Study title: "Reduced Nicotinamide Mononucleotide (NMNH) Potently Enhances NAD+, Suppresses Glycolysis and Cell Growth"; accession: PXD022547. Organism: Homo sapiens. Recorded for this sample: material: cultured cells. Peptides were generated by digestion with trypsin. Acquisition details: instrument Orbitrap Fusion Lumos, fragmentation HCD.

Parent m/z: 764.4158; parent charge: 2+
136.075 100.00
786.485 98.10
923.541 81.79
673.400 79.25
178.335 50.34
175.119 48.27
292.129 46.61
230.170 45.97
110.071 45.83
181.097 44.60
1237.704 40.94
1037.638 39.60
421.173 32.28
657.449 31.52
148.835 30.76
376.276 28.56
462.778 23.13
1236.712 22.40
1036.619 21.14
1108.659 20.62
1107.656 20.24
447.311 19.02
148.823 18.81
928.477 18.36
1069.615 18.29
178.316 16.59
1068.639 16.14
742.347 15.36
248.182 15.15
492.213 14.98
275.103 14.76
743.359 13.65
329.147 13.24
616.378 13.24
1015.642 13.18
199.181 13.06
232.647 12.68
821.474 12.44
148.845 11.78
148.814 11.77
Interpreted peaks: 175.12 [y1 +R] | 616.38 [y5] | 673.40 [y6 +G] | 786.49 [y7 +L] | 923.54 [y8 +H] | 1036.62 [y9 +L] | 1107.66 [y10 +A] | 1236.71 [y11 +E] | 292.13 [b2 +YQ] | 421.17 [b3 +E] | 492.21 [b4 +A] | 742.35 [b6 +LH] | 275.10 [b2-NH3] | 329.15 [internal QEA] | 110.07 [imm. H] | 136.08 [imm. Y] | 1108.66 [y10 13C]
Sequence: YQEALHLGSQLLR, very high, 99%
Modified residues: none | Theoretical neutral mass: 1526.8205 Da | Mass error: -2.3 ppm | Explained intensity: 56% | Bond coverage: 8 of 12 | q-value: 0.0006 | Protein's organism: Homo sapiens | Measured neutral mass: 1526.817 Da | Stretches of unproven order: Y1-Q2, S9-L12